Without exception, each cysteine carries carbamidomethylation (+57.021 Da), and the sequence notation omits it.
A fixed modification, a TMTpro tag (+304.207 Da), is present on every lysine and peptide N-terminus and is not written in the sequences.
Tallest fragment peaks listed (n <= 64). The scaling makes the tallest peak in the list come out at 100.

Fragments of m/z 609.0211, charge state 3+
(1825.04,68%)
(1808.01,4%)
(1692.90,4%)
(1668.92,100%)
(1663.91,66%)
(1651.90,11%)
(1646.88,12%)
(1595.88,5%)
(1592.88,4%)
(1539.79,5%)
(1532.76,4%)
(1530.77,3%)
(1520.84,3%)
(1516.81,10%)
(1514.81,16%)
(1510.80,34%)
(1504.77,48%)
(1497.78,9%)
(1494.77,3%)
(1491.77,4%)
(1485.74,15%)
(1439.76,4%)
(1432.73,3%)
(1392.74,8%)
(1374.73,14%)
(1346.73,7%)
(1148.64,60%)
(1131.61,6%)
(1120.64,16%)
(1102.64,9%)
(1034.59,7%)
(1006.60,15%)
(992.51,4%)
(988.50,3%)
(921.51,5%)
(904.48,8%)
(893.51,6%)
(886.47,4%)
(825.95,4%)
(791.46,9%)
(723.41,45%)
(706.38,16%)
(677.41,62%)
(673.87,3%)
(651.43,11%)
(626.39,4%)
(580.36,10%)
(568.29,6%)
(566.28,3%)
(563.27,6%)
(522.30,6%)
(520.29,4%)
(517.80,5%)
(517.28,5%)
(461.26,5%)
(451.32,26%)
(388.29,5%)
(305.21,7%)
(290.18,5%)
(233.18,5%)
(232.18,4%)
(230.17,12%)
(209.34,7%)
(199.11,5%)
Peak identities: y1 at 451.32, y2 at 580.36, y3 at 677.41, y4 at 791.46, y7 at 1102.64, b3 at 723.41, b5 at 921.51, b5^2+ at 461.26, b6 at 1034.59, b6^2+ at 517.80, b7 at 1148.64, b9 at 1374.73, b3-NH3 at 706.38, b5-NH3 at 904.48, b7-NH3 at 1131.61, a5 at 893.51, a6 at 1006.60, a7 at 1120.64, a9 at 1346.73, precursor at 1825.04, whole tag at 305.21
Candidates:
- FRDPTLNPEK - near certain, 99%
PTMs: only the fixed ones
Calculated monoisotopic mass: 1824.0391 Da
Matched intensity: 46%
Bonds covered: 6 of 9
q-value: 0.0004
Source protein: ATP synthase subunit d, mitochondrial (ATP5PD, A0A9F5MX11)
Residues: 140-149

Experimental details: The sample was taken from Python bivittatus. Conditions of this sample: material: heart ventricle tissue; mixed: pooled feeding timepoints (TMT multiplex). The enzyme used for digestion was trypsin. Analysis was carried out on Q Exactive HF-X. Note that fragments of known charge are reported as if singly charged.